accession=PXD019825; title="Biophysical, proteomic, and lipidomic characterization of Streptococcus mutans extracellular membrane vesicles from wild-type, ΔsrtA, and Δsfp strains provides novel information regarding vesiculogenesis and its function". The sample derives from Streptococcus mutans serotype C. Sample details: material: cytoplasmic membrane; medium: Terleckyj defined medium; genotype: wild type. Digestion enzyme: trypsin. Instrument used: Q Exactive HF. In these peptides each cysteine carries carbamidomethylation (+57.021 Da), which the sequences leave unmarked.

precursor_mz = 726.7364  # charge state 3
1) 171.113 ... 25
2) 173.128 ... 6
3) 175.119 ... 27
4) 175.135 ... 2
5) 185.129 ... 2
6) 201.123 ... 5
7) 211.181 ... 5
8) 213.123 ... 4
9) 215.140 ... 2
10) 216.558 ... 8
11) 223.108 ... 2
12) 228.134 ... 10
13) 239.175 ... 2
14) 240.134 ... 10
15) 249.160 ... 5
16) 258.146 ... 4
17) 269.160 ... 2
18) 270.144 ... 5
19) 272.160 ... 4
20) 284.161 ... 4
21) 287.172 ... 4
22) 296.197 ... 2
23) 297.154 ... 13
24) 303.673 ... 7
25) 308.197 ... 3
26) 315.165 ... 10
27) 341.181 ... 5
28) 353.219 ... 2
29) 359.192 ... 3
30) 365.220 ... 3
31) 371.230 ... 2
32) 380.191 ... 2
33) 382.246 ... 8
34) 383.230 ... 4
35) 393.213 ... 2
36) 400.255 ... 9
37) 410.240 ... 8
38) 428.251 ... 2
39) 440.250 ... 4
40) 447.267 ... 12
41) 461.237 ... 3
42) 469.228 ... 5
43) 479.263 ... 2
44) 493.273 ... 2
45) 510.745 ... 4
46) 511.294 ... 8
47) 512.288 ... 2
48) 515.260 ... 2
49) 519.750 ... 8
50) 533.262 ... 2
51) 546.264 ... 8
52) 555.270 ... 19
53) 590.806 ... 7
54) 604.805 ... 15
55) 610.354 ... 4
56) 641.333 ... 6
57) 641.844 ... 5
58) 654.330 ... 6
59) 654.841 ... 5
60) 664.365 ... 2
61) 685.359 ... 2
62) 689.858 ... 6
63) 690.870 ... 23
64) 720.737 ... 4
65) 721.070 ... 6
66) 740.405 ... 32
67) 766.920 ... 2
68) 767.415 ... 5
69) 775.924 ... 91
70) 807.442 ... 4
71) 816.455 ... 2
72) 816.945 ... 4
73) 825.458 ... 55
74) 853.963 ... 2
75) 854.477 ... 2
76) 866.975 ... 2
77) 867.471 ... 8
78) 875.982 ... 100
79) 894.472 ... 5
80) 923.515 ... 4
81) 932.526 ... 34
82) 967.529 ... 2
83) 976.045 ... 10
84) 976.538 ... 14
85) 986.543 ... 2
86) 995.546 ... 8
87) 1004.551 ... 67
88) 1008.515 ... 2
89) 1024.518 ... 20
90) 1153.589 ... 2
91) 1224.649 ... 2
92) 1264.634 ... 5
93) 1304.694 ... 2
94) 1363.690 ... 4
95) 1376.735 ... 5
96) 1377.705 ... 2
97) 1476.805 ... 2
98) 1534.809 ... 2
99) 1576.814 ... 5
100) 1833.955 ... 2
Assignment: GLGSLTVAVVTRPFGFEGSKR (near certain, 99%)
Protein match: Cell division protein FtsZ (ftsZ, A0AAX1K0U4); Location: 124-144; Order not shown by the fragments: G1-L2, T11-R12, P13-E17, G18-K20
Fragment annotation:
171.113: b2
173.128: int(SL-28)
175.119: y1
201.123: int(SL)
215.140: int(LT)
228.134: b3
240.134: int(LGS-18)
258.146: int(LGS)
272.160: int(TVA)
287.172: a4
297.154: b4-18
315.165: b4
359.192: int(GSLT)
371.230: int(LGSL)
400.255: a5
410.240: b5-18
428.251: b5
447.267: y4
610.354: b7-18
641.333: y11(2+)
690.870: y12(2+)
720.737: precursor-18(3+)
721.070: precursor-18(3+) 13C
740.405: y13(2+)
766.920: y14-18(2+)
767.415: y14-17(2+)
775.924: y14(2+)
816.455: y15-18(2+)
816.945: y15-17(2+)
825.458: y15(2+)
866.975: y16-18(2+)
867.471: y16-17(2+)
875.982: y16(2+)
923.515: y17-18(2+)
932.526: y17(2+)
967.529: y18-17(2+)
976.045: y18(2+)
976.538: y18(2+) 13C
995.546: y19-18(2+)
1004.551: y19(2+)
1024.518: y9
1264.634: y11-17